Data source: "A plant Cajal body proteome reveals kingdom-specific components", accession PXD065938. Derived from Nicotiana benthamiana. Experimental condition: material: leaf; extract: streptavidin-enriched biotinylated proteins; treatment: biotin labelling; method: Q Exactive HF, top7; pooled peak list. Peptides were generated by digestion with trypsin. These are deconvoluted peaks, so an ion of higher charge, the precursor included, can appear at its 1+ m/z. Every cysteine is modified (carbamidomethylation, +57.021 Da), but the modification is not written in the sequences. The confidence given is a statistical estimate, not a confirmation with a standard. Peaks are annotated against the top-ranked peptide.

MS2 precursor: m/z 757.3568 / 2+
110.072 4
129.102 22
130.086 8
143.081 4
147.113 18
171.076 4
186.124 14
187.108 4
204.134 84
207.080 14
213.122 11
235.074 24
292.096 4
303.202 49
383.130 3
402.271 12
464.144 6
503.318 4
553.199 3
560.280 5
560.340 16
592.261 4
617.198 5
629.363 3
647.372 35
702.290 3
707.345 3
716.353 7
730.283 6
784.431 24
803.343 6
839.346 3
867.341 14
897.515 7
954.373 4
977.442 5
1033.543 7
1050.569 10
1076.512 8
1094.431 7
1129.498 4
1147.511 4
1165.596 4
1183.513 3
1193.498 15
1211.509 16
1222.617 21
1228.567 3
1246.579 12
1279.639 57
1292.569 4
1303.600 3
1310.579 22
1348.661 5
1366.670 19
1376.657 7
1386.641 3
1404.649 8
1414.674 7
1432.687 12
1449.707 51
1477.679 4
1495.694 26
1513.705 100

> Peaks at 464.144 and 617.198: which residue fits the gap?
It works out to 153.054, which fits histidine (H) with oxidation (residue mass 153.054).

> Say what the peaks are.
[(1513.705, "parent"), (204.134, "y2"), (1279.639, "y13"), (303.202, "y3"), (647.372, "y7"), (235.074, "b2"), (784.431, "y8"), (1310.579, "b13"), (129.102, "y1-18"), (1222.617, "y12"), (1366.670, "y14"), (147.113, "y1"), (560.340, "y6"), (1211.509, "b12"), (1193.498, "b12-18"), (186.124, "y2-18"), (867.341, "b8"), (207.080, "a2"), (1246.579, "b13-64"), (402.271, "y4"), (1050.569, "y10"), (130.086, "y1-17"), (897.515, "y9"), (1033.543, "y10-17"), (1094.431, "b11-18"), (464.144, "b5"), (803.343, "b8-64"), (730.283, "b7"), (1348.661, "y14-18"), (617.198, "b6"), (292.096, "b3"), (1147.511, "b12-64"), (954.373, "b9"), (110.072, "imm H"), (1292.569, "b13-18"), (187.108, "y2-17"), (1165.596, "y11"), (503.318, "y5"), (171.076, "b2-64"), (383.130, "internal GGDH[Oxidation]"), (1303.600, "b14-64"), (629.363, "y7-18"), (839.346, "a8"), (1183.513, "a12"), (553.199, "b6-64"), (702.290, "a7")]

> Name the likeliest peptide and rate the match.
  M[Oxidation]SGGDH[Oxidation]IHSGTVVGK, fairly confident, 90%

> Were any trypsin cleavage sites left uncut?
No missed sites.

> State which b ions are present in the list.
b2, b3, b5, b6, b7, b8, b9, b12 and b13.

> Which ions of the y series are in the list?
y1, y2, y3, y4, y5, y6, y7, y8, y9, y10, y11, y12, y13 and y14.